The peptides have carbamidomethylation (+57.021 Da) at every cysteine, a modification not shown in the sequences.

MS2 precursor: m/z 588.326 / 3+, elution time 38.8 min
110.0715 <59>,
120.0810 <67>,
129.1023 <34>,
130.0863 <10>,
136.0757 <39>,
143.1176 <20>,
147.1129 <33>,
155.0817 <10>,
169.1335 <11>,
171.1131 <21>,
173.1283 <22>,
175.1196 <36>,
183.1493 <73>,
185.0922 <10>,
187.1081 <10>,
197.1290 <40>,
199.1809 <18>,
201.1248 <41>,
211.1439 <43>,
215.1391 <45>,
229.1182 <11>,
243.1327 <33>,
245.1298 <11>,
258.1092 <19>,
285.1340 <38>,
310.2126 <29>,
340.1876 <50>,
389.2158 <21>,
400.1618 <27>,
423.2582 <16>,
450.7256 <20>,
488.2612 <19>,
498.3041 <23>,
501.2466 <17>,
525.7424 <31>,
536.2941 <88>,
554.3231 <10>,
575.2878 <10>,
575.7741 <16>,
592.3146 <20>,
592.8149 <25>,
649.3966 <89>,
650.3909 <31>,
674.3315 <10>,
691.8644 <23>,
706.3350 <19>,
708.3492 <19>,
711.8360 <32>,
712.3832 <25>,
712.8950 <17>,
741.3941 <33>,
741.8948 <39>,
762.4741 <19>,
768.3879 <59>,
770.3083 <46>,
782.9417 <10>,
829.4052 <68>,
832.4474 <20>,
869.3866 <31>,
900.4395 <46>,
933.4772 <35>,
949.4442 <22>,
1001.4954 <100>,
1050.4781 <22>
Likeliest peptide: PIEPVLITASEDHTLK
Confidence in the match: near certain, 99%
Modified residues: none
Elemental formula: C79H131N19O26
Intensity explained: 49%
Backbone bonds with an ion: 8 of 15
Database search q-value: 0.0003
Peak identities:
| m/z | ion |
|---|---|
| 110.0715 | imm(H) |
| 129.1023 | y1-H2O |
| 130.0863 | y1-NH3 |
| 147.1129 | y1 |
| 169.1335 | PV-CO internal |
| 183.1493 | a2 |
| 197.1290 | PV internal |
| 211.1439 | b2 |
| 215.1391 | IT internal |
| 243.1327 | IE internal |
| 310.2126 | PVL internal |
| 340.1876 | b3 |
| 450.7256 | y8++ |
| 498.3041 | y4 |
| 501.2466 | y9++ |
| 649.3966 | b6 |
| 650.3909 | b6 13C |
| 712.3832 | y13++ |
| 712.8950 | y13++ 13C |
| 762.4741 | b7 |
| 768.3879 | y14-NH3++ |
| 829.4052 | y7 |
| 900.4395 | y8 |
| 1001.4954 | y9 |

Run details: Sample conditions: run type: standard; material: synthetic tryptic peptide pool. Precursors were fragmented using HCD; instrument: Orbitrap Fusion ETD. Origin: chemical peptide synthesis.